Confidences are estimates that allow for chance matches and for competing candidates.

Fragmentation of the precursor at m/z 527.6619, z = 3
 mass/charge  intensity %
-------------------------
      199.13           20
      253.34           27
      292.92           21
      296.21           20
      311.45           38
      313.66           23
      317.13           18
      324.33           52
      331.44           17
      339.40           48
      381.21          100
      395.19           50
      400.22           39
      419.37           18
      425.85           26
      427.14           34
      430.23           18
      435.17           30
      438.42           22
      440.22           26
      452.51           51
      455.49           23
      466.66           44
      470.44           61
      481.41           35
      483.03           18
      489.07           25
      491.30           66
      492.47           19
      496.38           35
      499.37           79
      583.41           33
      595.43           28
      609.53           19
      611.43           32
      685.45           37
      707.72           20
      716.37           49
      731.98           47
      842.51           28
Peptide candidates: unassigned
Neutral mass: 1579.964 Da

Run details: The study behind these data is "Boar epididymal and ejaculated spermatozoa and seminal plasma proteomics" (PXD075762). Source species: Sus scrofa domesticus. The study characterises the proteomes of boar epididymal spermatozoa, ejaculated spermatozoa and seminal plasma to identify seminal plasma proteins bound to ejaculated sperm. Pooled samples from several boars were separated by SDS-PAGE into 20 gel bands each, and each band was analysed by nanoLC-MS/MS, in technical triplicate for the sperm samples. The protein sample was treated with trypsin for digestion. MS instrument: LTQ Orbitrap Velos | fragmentation: CID. MS2 resolution: low (0.5 m/z tolerance).